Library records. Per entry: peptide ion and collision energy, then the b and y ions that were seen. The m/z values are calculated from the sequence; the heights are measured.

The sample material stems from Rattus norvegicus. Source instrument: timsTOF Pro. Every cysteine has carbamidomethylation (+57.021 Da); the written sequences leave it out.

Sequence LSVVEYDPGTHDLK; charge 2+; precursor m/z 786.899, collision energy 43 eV
mass=399.260, abundance=80, ann=b4 | mass=528.303, abundance=53, ann=b5 | mass=670.352, abundance=30, ann=y6 | mass=691.366, abundance=45, ann=b6 | mass=767.405, abundance=100, ann=y7 | mass=806.393, abundance=40, ann=b7 | mass=882.432, abundance=27, ann=y8 | mass=1045.495, abundance=51, ann=y9
mass=1174.537, abundance=80, ann=y10 | mass=1273.606, abundance=34, ann=y11

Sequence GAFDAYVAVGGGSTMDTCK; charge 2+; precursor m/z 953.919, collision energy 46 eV
mass=391.161, abundance=92, ann=b4 | mass=462.198, abundance=54, ann=b5 | mass=625.262, abundance=37, ann=b6 | mass=654.259, abundance=65, ann=y5 | mass=724.330, abundance=36, ann=b7 | mass=755.306, abundance=31, ann=y6 | mass=795.367, abundance=44, ann=b8 | mass=842.338, abundance=100, ann=y7
mass=894.436, abundance=42, ann=b9 | mass=899.360, abundance=44, ann=y8 | mass=951.457, abundance=43, ann=b10 | mass=956.381, abundance=48, ann=y9 | mass=1013.403, abundance=49, ann=y10 | mass=1112.471, abundance=71, ann=y11 | mass=1183.508, abundance=43, ann=y12 | mass=1282.577, abundance=17, ann=y13
mass=1445.640, abundance=38, ann=y14 | mass=1516.677, abundance=38, ann=y15

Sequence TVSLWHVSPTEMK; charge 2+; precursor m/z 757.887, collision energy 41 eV
mass=201.123, abundance=69, ann=b2 | mass=288.155, abundance=31, ann=b3 | mass=407.196, abundance=100, ann=y3 | mass=587.319, abundance=76, ann=b5 | mass=605.296, abundance=15, ann=y5 | mass=692.328, abundance=53, ann=y6 | mass=724.378, abundance=62, ann=b6 | mass=791.397, abundance=71, ann=y7
mass=910.478, abundance=49, ann=b8 | mass=928.456, abundance=58, ann=y8 | mass=1108.579, abundance=78, ann=b10 | mass=1114.535, abundance=51, ann=y9

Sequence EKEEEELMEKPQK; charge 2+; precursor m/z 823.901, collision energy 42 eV
mass=275.171, abundance=56, ann=y2 | mass=372.224, abundance=74, ann=y3 | mass=387.187, abundance=100, ann=b3 | mass=500.319, abundance=86, ann=y4 | mass=516.230, abundance=23, ann=b4 | mass=629.362, abundance=78, ann=y5 | mass=760.402, abundance=63, ann=y6 | mass=873.486, abundance=60, ann=y7
mass=887.399, abundance=75, ann=b7 | mass=1002.529, abundance=32, ann=y8 | mass=1018.440, abundance=91, ann=b8 | mass=1131.571, abundance=46, ann=y9 | mass=1147.482, abundance=71, ann=b9 | mass=1275.577, abundance=11, ann=b10 | mass=1372.630, abundance=41, ann=b11

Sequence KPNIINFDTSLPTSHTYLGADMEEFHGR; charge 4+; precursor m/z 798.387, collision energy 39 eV
mass=323.159, abundance=43, ann=y5^2+ | mass=369.199, abundance=53, ann=y3 | mass=453.200, abundance=79, ann=y7^2+ | mass=471.756, abundance=91, ann=b8^2+ | mass=516.268, abundance=49, ann=y4 | mass=522.280, abundance=49, ann=b9^2+ | mass=566.366, abundance=57, ann=b5 | mass=574.743, abundance=62, ann=y10^2+
mass=631.285, abundance=44, ann=y11^2+ | mass=645.310, abundance=100, ann=y5 | mass=680.409, abundance=40, ann=b6 | mass=774.353, abundance=64, ann=y6 | mass=827.477, abundance=33, ann=b7 | mass=875.386, abundance=44, ann=y15^2+ | mass=905.393, abundance=44, ann=y7 | mass=925.910, abundance=44, ann=y16^2+
mass=974.436, abundance=78, ann=y17^2+ | mass=1020.420, abundance=29, ann=y8 | mass=1043.552, abundance=16, ann=b9 | mass=1050.542, abundance=41, ann=b19^2+ | mass=1074.494, abundance=36, ann=y19^2+ | mass=1086.060, abundance=56, ann=b20^2+ | mass=1125.018, abundance=24, ann=y20^2+ | mass=1130.584, abundance=7, ann=b10
mass=1143.574, abundance=61, ann=b21^2+ | mass=1148.479, abundance=27, ann=y10 | mass=1243.668, abundance=29, ann=b11 | mass=1261.563, abundance=38, ann=y11

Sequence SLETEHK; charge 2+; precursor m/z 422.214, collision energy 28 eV
mass=201.123, abundance=8, ann=b2 | mass=284.172, abundance=6, ann=y2 | mass=413.214, abundance=14, ann=y3 | mass=431.214, abundance=5, ann=b4 | mass=514.262, abundance=38, ann=y4 | mass=643.305, abundance=100, ann=y5 | mass=697.315, abundance=5, ann=b6 | mass=756.389, abundance=15, ann=y6

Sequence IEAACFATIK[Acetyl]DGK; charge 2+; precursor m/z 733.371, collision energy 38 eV
mass=243.134, abundance=94, ann=b2 | mass=314.171, abundance=49, ann=b3 | mass=319.161, abundance=49, ann=y3 | mass=385.208, abundance=42, ann=b4 | mass=489.267, abundance=51, ann=y4 | mass=545.239, abundance=30, ann=b5 | mass=602.351, abundance=44, ann=y5 | mass=692.307, abundance=52, ann=b6
mass=703.398, abundance=70, ann=y6 | mass=763.344, abundance=39, ann=b7 | mass=774.436, abundance=81, ann=y7 | mass=864.392, abundance=27, ann=b8 | mass=921.504, abundance=53, ann=y8 | mass=977.476, abundance=30, ann=b9 | mass=1081.535, abundance=100, ann=y9 | mass=1152.572, abundance=35, ann=y10
mass=1223.609, abundance=28, ann=y11 | mass=1352.651, abundance=6, ann=y12